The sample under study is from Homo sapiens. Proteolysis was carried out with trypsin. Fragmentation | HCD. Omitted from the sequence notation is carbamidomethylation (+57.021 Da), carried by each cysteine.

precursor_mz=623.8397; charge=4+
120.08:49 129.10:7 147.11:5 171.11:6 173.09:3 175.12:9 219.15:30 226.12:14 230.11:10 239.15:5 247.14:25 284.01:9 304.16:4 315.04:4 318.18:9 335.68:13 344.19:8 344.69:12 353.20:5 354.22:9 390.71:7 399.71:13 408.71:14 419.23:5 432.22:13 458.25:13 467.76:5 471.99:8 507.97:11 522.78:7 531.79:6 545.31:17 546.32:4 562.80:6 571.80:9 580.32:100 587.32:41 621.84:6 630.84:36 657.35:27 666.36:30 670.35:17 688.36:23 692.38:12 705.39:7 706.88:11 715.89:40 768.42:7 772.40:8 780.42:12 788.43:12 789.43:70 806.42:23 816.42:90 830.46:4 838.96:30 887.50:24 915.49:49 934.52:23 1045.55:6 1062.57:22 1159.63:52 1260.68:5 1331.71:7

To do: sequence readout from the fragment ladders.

The neutral mass of the precursor (m/z 623.8397, 4+) is 2491.330 Da.

The y series goes from the C-terminus, and its starting value is water plus a proton (19.018):
y1 175.12: +156.10 = R
y2 304.16: +129.04 = E
y3 432.22: +128.06 = Q
y4 545.31: +113.09 = L/I
y5 692.38: +147.07 = F
y6 806.42: +114.04 = N
y7 934.52: +128.10 = K
y9 1159.63: +225.11 = tentatively P + Q, order unknown
y10 1260.68: +101.05 = T
y11 1331.71: +71.03 = A
How far from the last y ion to MH+? 1160.63 = residues not identified by this step

b series, N-terminal residue first, counted from a proton (1.007):
b(n) 587.32: +586.31 = residues not identified by this step
b(n) 688.36: +101.04 = T
b(n) 816.42: +128.06 = Q
b(n) 915.49: +99.07 = V
b(n) 1062.57: +147.08 = F

b 1062.57 plus y 1331.71 differs from the neutral mass plus two protons by 99.06 = V

Together the steps give <gap 586.31>TQVFVAT<gap 225.11>KNFLQER, with each open stretch written as its mass. L is written for L/I.

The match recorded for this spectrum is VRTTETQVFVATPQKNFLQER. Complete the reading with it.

586.31 Da is VRTTE, whose residues add up to 586.307.
225.11 Da is PQ, whose residues add up to 225.111.
Calculated mass 2491.318 Da; observed 2491.330 Da.

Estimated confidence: 99%
Peak annotations: 120.08 -> Imm-F, 171.11 -> internal VA, 173.09 -> internal AT, 175.12 -> y1, 219.15 -> internal VF-CO, 226.12 -> internal PQ, 230.11 -> internal TQ, 239.15 -> b2-NH3, 247.14 -> internal VF, 304.16 -> y2, 318.18 -> internal FVA, 335.68 -> b6-H2O++, 344.69 -> b6++, 354.22 -> internal PQK, 399.71 -> b7-H2O++, 408.71 -> b7++, 432.22 -> y3, 458.25 -> b8++, 467.76 -> y7++, 522.78 -> b9-H2O++, 531.79 -> b9++, 545.31 -> y4, 571.80 -> y9-NH3++, 580.32 -> y9++, 587.32 -> b5, 621.84 -> y10-H2O++, 630.84 -> y10++, 657.35 -> y11-H2O++, 666.36 -> y11++, 670.35 -> b6-H2O, 688.36 -> b6, 692.38 -> y5, 706.88 -> b13-H2O++, 715.89 -> b13++, 780.42 -> y13-H2O++, 788.43 -> a7, 789.43 -> y13++, 806.42 -> y6, 816.42 -> b7, 830.46 -> y14-NH3++, 838.96 -> y14++, 887.50 -> a8, 915.49 -> b8, 934.52 -> y7, 1045.55 -> b9-NH3, 1062.57 -> b9, 1159.63 -> y9, 1260.68 -> y10, 1331.71 -> y11